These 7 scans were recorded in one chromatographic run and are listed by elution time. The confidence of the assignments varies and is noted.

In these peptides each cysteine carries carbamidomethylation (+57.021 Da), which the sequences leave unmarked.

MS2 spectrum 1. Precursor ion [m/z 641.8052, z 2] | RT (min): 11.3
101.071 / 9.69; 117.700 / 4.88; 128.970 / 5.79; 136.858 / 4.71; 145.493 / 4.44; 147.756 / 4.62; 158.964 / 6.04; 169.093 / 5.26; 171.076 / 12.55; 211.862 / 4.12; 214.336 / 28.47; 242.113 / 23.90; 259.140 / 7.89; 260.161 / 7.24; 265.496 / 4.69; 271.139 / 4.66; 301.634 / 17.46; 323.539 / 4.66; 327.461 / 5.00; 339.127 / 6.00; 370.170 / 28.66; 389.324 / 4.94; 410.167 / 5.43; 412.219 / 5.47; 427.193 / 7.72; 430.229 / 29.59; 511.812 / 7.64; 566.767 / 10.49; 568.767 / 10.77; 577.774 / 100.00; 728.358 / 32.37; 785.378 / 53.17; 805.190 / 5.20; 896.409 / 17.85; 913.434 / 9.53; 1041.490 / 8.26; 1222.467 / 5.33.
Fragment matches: a2 = 101.071 | int(P[+15.9949]G) = 171.076 | b3 = 242.113 | y2 = 260.161 | b5 = 370.170 | y4-18 = 412.219 | int(P[+15.9949]GAQG) = 427.193 | y4 = 430.229 | y13-18(2+) = 568.767 | y13(2+) = 577.774 | y8 = 728.358 | y9 = 785.378 | y10-17 = 896.409 | y10 = 913.434 | y12 = 1041.490
Proposed peptides:
* GAP[+15.9949]GAQGPGGSP[+15.9949]GP[+15.9949]K (confidence 0.75)
* something unlisted (confidence 0.25)

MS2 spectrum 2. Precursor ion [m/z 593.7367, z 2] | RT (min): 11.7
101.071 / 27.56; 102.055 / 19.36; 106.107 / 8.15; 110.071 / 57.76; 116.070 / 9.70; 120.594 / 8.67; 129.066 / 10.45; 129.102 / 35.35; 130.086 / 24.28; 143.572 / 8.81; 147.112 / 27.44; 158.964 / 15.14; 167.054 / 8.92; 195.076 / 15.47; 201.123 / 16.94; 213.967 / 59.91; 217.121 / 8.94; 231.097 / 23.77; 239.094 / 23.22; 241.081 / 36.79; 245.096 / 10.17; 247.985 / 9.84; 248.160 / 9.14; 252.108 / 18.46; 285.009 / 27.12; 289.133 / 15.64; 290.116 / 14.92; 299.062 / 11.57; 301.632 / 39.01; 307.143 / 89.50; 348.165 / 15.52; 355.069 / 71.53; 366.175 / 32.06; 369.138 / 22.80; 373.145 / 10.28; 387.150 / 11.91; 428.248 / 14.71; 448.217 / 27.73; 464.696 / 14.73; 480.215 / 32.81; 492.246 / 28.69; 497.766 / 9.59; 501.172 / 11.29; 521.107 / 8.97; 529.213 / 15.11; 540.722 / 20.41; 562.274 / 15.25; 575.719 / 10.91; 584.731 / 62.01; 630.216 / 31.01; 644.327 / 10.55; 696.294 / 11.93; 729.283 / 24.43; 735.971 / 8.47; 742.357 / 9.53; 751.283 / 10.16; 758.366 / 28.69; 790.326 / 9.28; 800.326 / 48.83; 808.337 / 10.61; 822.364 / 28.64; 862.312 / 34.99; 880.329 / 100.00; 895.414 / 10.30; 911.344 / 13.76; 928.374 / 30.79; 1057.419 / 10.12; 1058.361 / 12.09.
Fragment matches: imm Q = 101.071 | a1 = 102.055 | y1-18 = 129.102 | y1-17 = 130.086 | y1 = 147.112 | a2 = 231.097 | b2-18 = 241.081 | y2-18 = 289.133 | y2-17 = 290.116 | y2 = 307.143 | int(GD[+21.9819]C) = 355.069 | b3-18 = 369.138 | b3 = 387.150 | y8(2+) = 464.696 | y4 = 501.172 | y9(2+) = 529.213 | precursor-18(2+) = 584.731 | y5 = 630.216 | y6 = 729.283 | y7 = 800.326 | b8-18 = 862.312 | b8 = 880.329 | y8-17 = 911.344 | y8 = 928.374 | y9 = 1057.419
Proposed peptides:
* EEQAVEGDCK with a sodium ion in place of a proton (+21.982 Da); the site is not settled (confidence 0.90)

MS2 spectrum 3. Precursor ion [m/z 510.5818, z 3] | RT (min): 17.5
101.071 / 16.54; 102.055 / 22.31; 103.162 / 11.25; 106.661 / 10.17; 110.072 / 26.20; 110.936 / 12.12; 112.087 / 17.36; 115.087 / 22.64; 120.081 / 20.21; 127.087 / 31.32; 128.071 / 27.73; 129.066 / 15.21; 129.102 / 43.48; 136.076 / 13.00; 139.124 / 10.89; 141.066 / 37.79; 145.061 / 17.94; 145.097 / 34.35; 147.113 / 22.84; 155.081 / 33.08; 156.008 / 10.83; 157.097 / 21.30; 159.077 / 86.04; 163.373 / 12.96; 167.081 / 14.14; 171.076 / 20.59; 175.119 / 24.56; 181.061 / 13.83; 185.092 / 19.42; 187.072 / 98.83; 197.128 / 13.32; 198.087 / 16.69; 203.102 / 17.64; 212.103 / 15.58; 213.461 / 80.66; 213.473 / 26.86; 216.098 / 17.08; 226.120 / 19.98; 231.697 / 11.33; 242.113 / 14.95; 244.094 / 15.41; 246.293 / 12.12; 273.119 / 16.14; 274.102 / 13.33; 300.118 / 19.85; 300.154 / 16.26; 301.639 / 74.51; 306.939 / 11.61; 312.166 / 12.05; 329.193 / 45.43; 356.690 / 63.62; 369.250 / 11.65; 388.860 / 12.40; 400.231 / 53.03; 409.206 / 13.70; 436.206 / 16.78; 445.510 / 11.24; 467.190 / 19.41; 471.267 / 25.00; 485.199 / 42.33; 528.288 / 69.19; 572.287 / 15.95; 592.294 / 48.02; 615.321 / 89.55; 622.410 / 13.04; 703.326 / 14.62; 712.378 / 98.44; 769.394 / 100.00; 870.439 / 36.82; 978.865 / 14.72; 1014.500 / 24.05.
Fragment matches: int(AG-28) = 101.071 | imm E = 102.055 | imm R-17 = 112.087 | int(GP-28) = 127.087 | int(AG) = 129.066 | int(GS) = 145.061 | int(GP) = 155.081 | int(PS-28) = 157.097 | a2 = 159.077 | int(PS-18) = 167.081 | y1 = 175.119 | int(PS) = 185.092 | b2 = 187.072 | int(GSA-18) = 198.087 | int(GSA) = 216.098 | int(AGP) = 226.120 | int(GPS) = 242.113 | int(GSAG) = 273.119 | b3 = 300.154 | y3-17 = 312.166 | y3 = 329.193 | y8(2+) = 356.690 | y4 = 400.231 | y5 = 471.267 | y6 = 528.288 | y7 = 615.321 | y8 = 712.378 | y9 = 769.394 | y10 = 870.439 | y12 = 1014.500
Proposed peptides:
* GEIGSAGSTGPSGAAGPR selected as M+1 (confidence 0.90)
Elemental formula: C61H101N21O25 | Share of listed intensity explained: 56% | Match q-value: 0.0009

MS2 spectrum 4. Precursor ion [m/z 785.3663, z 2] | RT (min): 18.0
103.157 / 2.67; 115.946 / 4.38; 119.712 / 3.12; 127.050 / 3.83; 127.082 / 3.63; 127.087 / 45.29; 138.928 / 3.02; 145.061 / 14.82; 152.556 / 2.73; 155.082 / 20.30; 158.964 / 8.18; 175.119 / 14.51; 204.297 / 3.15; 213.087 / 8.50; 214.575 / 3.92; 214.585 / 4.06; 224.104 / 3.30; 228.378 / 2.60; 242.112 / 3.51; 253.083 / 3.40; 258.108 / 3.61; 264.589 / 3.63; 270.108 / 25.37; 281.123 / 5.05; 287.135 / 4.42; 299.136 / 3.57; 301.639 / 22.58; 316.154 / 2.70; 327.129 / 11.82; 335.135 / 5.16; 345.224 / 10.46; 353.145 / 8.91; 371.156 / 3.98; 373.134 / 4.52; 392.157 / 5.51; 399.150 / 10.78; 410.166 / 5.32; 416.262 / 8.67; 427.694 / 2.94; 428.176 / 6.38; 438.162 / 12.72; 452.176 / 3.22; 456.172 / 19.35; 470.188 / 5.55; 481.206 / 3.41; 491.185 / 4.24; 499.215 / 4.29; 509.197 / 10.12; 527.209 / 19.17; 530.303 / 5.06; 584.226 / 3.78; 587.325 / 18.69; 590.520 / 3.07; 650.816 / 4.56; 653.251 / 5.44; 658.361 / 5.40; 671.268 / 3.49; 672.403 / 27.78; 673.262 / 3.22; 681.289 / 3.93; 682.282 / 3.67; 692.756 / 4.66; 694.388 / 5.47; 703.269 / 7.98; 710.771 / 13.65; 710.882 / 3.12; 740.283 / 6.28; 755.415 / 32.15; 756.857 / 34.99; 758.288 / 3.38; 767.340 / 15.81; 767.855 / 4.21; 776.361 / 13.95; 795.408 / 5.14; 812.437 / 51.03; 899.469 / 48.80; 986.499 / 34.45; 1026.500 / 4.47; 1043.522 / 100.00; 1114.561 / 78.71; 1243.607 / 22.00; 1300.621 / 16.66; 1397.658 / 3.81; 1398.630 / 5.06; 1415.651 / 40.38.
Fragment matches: int(GS-18) = 127.050 | a2 = 127.087 | int(GS) = 145.061 | b2 = 155.082 | y1 = 175.119 | int(PN[+0.9840]) = 213.087 | a3 = 242.112 | b3-17 = 253.083 | int(GEA) = 258.108 | b3 = 270.108 | a4 = 299.136 | b4 = 327.129 | y3 = 345.224 | int(N[+0.9840]GEA) = 373.134 | int(PN[+0.9840]GE) = 399.150 | y4 = 416.262 | a5 = 428.176 | b5-18 = 438.162 | b5 = 456.172 | int(PN[+0.9840]GEA) = 470.188 | a6 = 499.215 | b6-18 = 509.197 | b6 = 527.209 | y5 = 530.303 | b7 = 584.226 | y6 = 587.325 | y15(2+) = 650.816 | b8-18 = 653.251 | y7 = 658.361 | b8 = 671.268 | b9-18 = 740.283 | y8 = 755.415 | y17(2+) = 756.857 | b9 = 758.288 | precursor-18(2+) = 776.361 | y9-17 = 795.408 | y9 = 812.437 | y10 = 899.469 | y11 = 986.499 | y12-17 = 1026.500 | y12 = 1043.522 | y13 = 1114.561 | y14 = 1243.607 | y15 = 1300.621 | y16-17 = 1398.630 | y16 = 1415.651
Proposed peptides:
* GPN[+0.9840]GEAGSSGPAGNAGIR (confidence 0.99)
Elemental formula: C62H100N22O26 | Share of listed intensity explained: 78% | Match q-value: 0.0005

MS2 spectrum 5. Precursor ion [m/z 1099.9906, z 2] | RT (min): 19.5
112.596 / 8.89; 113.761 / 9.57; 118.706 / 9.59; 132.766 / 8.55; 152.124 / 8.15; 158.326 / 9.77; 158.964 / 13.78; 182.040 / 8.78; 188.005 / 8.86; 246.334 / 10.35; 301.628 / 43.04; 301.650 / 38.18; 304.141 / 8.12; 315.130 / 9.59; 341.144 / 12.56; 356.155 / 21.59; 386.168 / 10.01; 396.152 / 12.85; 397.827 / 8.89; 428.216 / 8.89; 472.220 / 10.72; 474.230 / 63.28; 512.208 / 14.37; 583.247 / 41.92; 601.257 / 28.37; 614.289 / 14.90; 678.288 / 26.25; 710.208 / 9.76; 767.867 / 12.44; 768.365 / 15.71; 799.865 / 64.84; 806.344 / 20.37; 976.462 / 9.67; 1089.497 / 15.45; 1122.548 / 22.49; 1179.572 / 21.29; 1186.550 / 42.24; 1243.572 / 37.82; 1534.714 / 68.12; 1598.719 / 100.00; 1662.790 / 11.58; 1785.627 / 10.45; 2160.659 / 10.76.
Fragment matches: b4 = 315.130 | int(P[+15.9949]GGQ) = 356.155 | b5 = 386.168 | y4 = 474.230 | b7-18 = 512.208 | b8-18 = 583.247 | b8 = 601.257 | y6-64 = 614.289 | y6 = 678.288 | y16-64(2+) = 767.867 | y16-64(2+) isotope = 768.365 | y16(2+) = 799.865 | y7 = 806.344 | y10 = 1089.497 | y11-64 = 1122.548 | y12-64 = 1179.572 | y11 = 1186.550 | y12 = 1243.572 | y16-64 = 1534.714 | y16 = 1598.719 | y18-64 = 1662.790
Proposed peptides:
* GEAGASGAP[+15.9949]GGQGPP[+15.9949]GLQGM[+15.9949]P[+15.9949]GER (confidence 0.35)
* something unlisted (confidence 0.65)

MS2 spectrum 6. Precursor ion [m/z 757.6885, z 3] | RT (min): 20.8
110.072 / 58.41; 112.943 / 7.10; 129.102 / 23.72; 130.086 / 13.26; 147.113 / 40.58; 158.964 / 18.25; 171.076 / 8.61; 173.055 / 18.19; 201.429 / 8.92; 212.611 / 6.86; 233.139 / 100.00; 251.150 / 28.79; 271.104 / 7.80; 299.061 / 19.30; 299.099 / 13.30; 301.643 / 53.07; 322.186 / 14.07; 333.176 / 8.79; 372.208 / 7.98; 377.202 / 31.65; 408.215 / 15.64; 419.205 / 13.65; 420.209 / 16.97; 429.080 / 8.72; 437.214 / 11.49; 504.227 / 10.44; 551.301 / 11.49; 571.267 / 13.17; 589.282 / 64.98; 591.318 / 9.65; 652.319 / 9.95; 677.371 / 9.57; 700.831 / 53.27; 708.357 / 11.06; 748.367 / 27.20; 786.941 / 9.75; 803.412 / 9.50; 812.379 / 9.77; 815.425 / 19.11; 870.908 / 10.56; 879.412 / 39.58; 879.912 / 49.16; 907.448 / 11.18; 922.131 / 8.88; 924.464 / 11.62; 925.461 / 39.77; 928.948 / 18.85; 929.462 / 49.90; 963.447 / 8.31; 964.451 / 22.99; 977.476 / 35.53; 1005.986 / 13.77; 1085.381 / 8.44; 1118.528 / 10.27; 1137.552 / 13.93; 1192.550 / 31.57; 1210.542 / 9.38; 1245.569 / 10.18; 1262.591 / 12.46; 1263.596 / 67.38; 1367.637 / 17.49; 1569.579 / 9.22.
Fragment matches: y1-18 = 129.102 | y1-17 = 130.086 | y1 = 147.113 | b2 = 173.055 | b4-18 = 299.099 | y3 = 333.176 | y8(2+) = 408.215 | y4 = 420.209 | b11-18(2+) = 504.227 | y8 = 815.425 | y18-17(2+) = 870.908 | y18(2+) = 879.412 | y18(2+) isotope = 879.912 | y19(2+) = 928.948 | y10 = 929.462 | y20(2+) = 977.476 | y21(2+) = 1005.986 | b13 = 1210.542
Proposed peptides:
* GDSGPVGRP[+15.9949]GEQGMGGPQGLSGEK selected as M+1 (confidence 0.95)
Elemental formula: C91H148N30O36S | Share of listed intensity explained: 30%

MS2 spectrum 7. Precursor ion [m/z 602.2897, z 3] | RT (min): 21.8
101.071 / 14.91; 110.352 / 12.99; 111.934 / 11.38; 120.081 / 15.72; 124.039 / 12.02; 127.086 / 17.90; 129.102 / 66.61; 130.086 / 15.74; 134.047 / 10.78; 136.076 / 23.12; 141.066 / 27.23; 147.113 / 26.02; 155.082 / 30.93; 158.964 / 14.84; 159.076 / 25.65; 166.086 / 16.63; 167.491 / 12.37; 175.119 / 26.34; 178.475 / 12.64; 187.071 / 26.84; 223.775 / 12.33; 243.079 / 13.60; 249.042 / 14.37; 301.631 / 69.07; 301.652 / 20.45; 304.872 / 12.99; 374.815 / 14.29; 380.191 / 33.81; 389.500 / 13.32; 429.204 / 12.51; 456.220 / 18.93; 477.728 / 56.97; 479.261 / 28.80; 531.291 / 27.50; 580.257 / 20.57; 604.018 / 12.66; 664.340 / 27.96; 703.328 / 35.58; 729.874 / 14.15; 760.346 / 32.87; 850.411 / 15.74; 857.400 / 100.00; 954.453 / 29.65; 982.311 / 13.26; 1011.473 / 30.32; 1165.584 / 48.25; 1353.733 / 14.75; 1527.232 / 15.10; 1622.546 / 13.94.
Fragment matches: imm Q = 101.071 | y1-18 = 129.102 | y1-17 = 130.086 | y1 = 147.113 | a2 = 159.076 | b2 = 187.071 | int(QGPP) = 380.191 | y9(2+) = 429.204 | y10(2+) = 477.728 | int(PGPAGV) = 479.261 | y7 = 703.328 | y8 = 760.346 | b10 = 850.411 | y9 = 857.400 | y10 = 954.453 | y11 = 1011.473
Proposed peptides:
* GEPGPAGVQGPPGPSGEEGK selected as M+1 (confidence 0.90)
Elemental formula: C76H118N22O29 | Share of listed intensity explained: 46% | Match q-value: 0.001

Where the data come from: Taxon: Xenopus laevis. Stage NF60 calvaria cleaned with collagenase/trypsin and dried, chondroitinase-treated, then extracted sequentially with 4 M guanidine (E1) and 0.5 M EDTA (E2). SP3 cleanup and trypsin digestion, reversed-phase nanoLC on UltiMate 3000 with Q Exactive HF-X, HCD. Experimental condition: material: calvaria bone (frontoparietal); time: stage NF60 (metamorphic tadpole). For digestion, trypsin was used. Instrument: Q Exactive HF-X (fragmentation by HCD).